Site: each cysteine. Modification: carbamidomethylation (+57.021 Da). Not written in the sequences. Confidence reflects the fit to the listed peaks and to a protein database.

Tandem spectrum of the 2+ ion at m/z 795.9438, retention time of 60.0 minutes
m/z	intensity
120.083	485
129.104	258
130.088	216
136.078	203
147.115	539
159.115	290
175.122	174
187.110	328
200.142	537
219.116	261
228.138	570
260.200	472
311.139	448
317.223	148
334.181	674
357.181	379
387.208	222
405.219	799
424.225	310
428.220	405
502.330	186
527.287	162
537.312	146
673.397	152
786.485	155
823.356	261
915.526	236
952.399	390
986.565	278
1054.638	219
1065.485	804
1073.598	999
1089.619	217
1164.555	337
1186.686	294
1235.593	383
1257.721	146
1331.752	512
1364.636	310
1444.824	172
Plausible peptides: {"SVFAISAEINELAVK": "fairly confident, 90%"}
Modifications: none | Calculated mass: 1589.8665 Da | Matched intensity: 59% | Neutral mass: 1589.873 Da
Ion assignments: 120.083 (imm(F)); 129.104 (y1-H2O+); 130.088 (y1-NH3+); 147.115 (y1+); 159.115 (a2+); 187.110 (b2+); 200.142 (IN-CO internal); 219.116 (FA internal); 228.138 (IN internal); 317.223 (y3+); 334.181 (b3+); 357.181 (EIN internal); 387.208 (b4-H2O+); 405.219 (b4+); 428.220 (AEIN internal); 673.397 (y6+); 786.485 (y7+); 915.526 (y8+); 986.565 (y9+); 1073.598 (y10+); 1186.686 (y11+); 1257.721 (y12+)

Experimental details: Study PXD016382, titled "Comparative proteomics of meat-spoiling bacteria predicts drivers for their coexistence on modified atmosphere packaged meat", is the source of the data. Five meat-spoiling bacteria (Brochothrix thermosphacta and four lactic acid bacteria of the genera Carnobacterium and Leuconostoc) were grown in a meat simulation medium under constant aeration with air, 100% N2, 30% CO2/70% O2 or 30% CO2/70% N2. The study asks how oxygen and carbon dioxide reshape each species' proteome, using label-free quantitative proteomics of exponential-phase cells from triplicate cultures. Conditions of this sample: material: bacterial cells; medium: meat simulation medium; time: exponential growth phase. Cleavage enzyme: trypsin. Run on Q Exactive HF-X, fragmented with HCD.